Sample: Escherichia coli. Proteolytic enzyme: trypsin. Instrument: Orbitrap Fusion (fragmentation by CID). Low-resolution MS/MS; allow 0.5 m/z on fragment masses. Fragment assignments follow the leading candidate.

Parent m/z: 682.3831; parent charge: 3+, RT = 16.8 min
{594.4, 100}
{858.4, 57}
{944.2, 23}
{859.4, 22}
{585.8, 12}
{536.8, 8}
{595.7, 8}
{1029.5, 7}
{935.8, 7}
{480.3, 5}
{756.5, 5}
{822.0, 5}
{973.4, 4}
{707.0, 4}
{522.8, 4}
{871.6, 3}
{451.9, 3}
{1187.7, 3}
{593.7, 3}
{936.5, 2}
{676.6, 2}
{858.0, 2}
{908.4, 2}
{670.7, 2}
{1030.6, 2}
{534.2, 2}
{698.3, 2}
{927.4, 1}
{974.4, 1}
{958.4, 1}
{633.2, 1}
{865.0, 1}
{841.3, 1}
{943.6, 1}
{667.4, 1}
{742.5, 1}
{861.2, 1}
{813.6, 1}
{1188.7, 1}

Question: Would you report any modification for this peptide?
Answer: Yes. Modification(s): a TMT 6/10/11-plex tag on the N-terminus and a TMT 6/10/11-plex tag on K2.

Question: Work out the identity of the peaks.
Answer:
b4^2 451.9
b5^2 480.3
b6^2 536.8
b7^2 594.4
precursor-H2O^3 676.6
b9^2 707.0
b10^2 756.5
b11^2 822.0
y7 858.4
y7 iso1 859.4
b12^2 871.6
y8 973.4
y8 iso1 974.4
b7 1187.7
b7 iso1 1188.7

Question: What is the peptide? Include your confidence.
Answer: [+229.1629]-SK[+229.1629]NNGIDPQVMVER (prob. 99%)

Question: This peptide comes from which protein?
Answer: Leucine--tRNA ligase (leuS, Q8XBN8), residues 623 to 636.

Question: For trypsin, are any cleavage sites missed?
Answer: Uncut after K2; total 1.